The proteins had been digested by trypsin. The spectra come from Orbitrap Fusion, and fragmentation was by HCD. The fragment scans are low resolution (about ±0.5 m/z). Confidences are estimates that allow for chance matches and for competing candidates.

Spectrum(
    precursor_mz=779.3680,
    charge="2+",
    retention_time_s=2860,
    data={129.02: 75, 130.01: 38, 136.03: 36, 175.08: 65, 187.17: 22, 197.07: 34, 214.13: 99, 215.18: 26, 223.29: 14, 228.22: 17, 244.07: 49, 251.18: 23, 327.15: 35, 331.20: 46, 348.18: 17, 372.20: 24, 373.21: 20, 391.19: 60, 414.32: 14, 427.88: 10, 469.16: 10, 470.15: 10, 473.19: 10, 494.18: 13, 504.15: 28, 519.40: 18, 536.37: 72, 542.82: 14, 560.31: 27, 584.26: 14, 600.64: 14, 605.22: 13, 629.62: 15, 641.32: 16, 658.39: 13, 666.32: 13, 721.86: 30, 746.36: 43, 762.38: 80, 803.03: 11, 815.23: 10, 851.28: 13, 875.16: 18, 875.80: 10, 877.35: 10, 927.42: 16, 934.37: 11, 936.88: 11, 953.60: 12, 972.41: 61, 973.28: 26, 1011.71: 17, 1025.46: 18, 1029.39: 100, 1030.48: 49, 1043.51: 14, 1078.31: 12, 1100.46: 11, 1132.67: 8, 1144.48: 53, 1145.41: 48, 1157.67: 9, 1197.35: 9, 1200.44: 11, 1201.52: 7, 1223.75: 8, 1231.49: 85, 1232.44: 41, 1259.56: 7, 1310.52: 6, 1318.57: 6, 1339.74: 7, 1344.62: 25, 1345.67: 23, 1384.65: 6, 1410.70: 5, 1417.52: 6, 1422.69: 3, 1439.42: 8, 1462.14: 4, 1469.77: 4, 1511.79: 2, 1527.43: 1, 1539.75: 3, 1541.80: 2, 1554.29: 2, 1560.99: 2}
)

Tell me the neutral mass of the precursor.
1556.721 Da [(m/z − 1.00728) × 2].

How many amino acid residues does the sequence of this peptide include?
Peptide length = 14 residues.

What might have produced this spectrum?
1. VNLSDGPEWNDGVR	99%

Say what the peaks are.
175.08: y1; 197.07: b2-NH3; 214.13: b2; 327.15: b3; 331.20: y3; 414.32: b4; 560.31: y5; 666.32: b7-NH3; 746.36: y6; 972.41: y8; 973.28: y8 M+1; 1029.39: y9; 1030.48: y9 M+1; 1144.48: y10; 1145.41: y10 M+1; 1231.49: y11; 1232.44: y11 M+1; 1344.62: y12; 1345.67: y12 M+1

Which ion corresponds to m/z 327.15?
The ion observed at m/z 327.15 is b3. It represents the first 3 residues (VNL), charge 1+.